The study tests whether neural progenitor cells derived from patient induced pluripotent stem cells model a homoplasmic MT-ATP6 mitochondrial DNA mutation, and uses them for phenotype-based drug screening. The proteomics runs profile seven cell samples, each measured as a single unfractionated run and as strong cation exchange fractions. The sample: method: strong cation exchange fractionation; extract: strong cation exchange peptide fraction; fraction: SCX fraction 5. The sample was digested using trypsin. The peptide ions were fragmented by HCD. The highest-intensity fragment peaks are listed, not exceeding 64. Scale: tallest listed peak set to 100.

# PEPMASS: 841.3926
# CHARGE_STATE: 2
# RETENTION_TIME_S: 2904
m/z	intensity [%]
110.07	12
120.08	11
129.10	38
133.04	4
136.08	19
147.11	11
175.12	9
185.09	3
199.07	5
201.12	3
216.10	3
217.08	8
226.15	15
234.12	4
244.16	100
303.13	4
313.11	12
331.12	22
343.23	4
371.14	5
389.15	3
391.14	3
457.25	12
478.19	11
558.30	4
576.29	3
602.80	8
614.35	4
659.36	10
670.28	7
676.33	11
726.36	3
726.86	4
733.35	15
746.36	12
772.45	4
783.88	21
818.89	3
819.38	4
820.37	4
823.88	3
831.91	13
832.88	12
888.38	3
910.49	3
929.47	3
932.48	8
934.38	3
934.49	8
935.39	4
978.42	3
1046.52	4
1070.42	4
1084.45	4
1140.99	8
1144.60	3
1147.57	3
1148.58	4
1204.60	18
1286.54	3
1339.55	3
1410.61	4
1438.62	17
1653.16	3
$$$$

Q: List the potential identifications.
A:
1. DTNFGTNC(cam)IC(cam)RVPK	firm

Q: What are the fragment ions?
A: immonium F 120.08 | y1-H2O 129.10 | immonium C(cam) 133.04 | y1 147.11 | b2-H2O 199.07 | internal-TN 216.10 | b2 217.08 | y2-H2O 226.15 | y2 244.16 | a3 303.13 | b3-H2O 313.11 | b3 331.12 | y3 343.23 | b4 478.19 | y10^2 602.80 | y5 659.36 | b11^2 670.28 | y11^2 676.33 | y12^2 733.35 | y6 772.45 | y13^2 783.88 | precursor-NH3^2 832.88 | y7 932.48 | y8 1046.52 | y9 1147.57 | y9 M+1 1148.58 | y10 1204.60 | b11 1339.55 | b12 1438.62

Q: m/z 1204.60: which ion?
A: The ion y10 gives the peak at m/z 1204.60; it corresponds to the last 10 residues (GTNCICRVPK), charge 1+.